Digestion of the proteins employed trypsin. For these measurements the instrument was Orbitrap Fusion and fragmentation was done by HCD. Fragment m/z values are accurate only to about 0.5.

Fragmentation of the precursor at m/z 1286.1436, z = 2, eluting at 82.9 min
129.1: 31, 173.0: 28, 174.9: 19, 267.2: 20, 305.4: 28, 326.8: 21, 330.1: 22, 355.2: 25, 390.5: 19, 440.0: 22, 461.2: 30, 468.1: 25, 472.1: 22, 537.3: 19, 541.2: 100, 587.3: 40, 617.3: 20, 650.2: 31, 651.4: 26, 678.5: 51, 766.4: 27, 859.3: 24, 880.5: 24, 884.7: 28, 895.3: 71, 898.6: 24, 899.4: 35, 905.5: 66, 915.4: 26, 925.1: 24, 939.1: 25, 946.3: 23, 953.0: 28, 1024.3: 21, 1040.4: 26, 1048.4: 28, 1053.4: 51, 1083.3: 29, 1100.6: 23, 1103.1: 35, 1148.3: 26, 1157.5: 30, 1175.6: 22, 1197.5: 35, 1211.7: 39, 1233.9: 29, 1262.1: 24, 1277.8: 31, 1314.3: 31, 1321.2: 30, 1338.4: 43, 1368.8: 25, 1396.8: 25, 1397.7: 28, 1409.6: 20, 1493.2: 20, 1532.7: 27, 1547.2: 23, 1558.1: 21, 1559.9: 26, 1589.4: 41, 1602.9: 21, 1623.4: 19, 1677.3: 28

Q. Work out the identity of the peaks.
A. 174.9: y1, 541.2: y5, 678.5: y6, 905.5: y8, 1233.9: y11, 617.3: y11²⁺, 1396.8: y12, 1559.9: y13, 895.3: y15²⁺, 355.2: b3, 468.1: b4, 1175.6: b10, 1338.4: b11, 537.3: b5-H2O, 650.2: b6-H2O, 766.4: b7-NH3, 1157.5: b10-H2O

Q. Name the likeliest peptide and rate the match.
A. (-17.03)-QENLSIDTQYYLSQQVHPVVAR (prob. 99%)